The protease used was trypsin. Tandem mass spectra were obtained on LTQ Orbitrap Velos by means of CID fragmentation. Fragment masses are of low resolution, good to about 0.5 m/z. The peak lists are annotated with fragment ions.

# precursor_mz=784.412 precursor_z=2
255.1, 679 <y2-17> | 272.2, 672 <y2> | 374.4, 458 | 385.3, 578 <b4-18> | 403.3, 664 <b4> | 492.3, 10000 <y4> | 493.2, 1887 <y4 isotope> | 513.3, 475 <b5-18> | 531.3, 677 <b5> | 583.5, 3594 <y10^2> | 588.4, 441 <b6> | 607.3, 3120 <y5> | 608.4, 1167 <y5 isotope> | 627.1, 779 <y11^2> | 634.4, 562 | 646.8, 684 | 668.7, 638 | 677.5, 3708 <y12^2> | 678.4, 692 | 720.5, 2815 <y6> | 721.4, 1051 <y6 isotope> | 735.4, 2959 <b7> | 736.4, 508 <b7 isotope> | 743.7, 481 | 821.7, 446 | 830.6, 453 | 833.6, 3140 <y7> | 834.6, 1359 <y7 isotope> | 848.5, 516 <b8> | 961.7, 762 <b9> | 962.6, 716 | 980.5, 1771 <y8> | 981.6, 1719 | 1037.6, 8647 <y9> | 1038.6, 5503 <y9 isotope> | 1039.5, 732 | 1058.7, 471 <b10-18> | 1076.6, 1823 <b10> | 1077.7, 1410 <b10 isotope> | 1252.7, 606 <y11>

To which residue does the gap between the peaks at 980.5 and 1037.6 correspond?
The difference is 57.1, which corresponds to glycine (G), residue mass 57.0.

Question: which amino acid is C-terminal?
Residue: arginine (R).

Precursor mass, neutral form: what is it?
M = (m/z − 1.00728) × 2 = 1566.809 Da.

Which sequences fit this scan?
VDTSKGFLIDGYPR
Chance of being right: 0.99

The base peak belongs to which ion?
mz=492.3; ion=y4; description=the last 4 residues (GYPR), charge 1+

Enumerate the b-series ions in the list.
b4, b5, b6, b7, b8, b9 and b10.

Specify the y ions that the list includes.
y2, y4, y5, y6, y7, y8, y9, y10, y11 and y12.